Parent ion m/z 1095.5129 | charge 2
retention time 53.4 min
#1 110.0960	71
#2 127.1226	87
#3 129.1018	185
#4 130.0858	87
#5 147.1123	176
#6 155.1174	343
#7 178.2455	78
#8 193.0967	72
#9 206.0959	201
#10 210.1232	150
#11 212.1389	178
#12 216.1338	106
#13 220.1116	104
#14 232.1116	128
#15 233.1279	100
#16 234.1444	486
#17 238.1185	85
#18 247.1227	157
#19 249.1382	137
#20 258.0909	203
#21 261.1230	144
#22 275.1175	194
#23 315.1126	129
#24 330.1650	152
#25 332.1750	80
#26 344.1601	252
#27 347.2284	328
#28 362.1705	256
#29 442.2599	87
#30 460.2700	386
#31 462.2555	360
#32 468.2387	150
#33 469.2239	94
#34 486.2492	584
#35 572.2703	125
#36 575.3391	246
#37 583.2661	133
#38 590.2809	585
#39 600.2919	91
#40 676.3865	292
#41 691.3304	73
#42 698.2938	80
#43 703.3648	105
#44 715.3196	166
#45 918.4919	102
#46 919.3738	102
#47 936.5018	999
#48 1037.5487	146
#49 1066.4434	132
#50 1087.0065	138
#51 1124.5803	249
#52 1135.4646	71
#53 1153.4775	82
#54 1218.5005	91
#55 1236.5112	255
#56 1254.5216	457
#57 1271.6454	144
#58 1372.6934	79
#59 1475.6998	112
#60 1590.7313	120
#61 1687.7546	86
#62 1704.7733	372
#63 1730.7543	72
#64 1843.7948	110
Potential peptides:
1. KGWND[Carbamidomethyl]C[Carbamidomethyl]TFSTPYTLDLSK [more likely than not]
2. K[Carbamidomethyl]GWNDC[Carbamidomethyl]TFSTPYTLDLSK [less likely]
Too few site-determining ions to place the modification firmly.
Precursor neutral mass: 2189.011 Da
Annotation, assuming the first: 147.1123 -> y1 +K, 234.1444 -> y2 +S, 347.2284 -> y3 +L, 462.2555 -> y4 +D, 575.3391 -> y5 +L, 676.3865 -> y6 +T, 936.5018 -> y8 +PY, 1037.5487 -> y9 +T, 1124.5803 -> y10 +S, 1271.6454 -> y11 +F, 1372.6934 -> y12 +T, 1704.7733 -> y14 +D[Carbamidomethyl]C[Carbamidomethyl], 486.2492 -> b4, 919.3738 -> b7 +D[Carbamidomethyl]C[Carbamidomethyl]T, 1066.4434 -> b8 +F, 1153.4775 -> b9 +S, 1254.5216 -> b10 +T, 1843.7948 -> b15, 129.1018 -> y1-18, 130.0858 -> y1-17, 216.1338 -> y2-18, 918.4919 -> y8-18, 1687.7546 -> y14-17, 468.2387 -> b4-18, 469.2239 -> b4-17, 1135.4646 -> b9-18, 1236.5112 -> b10-18, 1087.0065 -> parent-17(2+), 233.1279 -> int(PY-28), 261.1230 -> int(PY), 330.1650 -> int(TLD), 344.1601 -> int(TPY-18), 362.1705 -> int(TPY), 590.2809 -> int(PYTLD), 703.3648 -> int(PYTLDL)

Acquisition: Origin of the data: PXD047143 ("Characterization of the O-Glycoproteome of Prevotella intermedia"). Species sampled: Prevotella intermedia ATCC 25611 = DSM 20706. Conditions of this sample: strain: ATCC 25611. Proteolysis was carried out with trypsin. Instrument used: Orbitrap Fusion Lumos.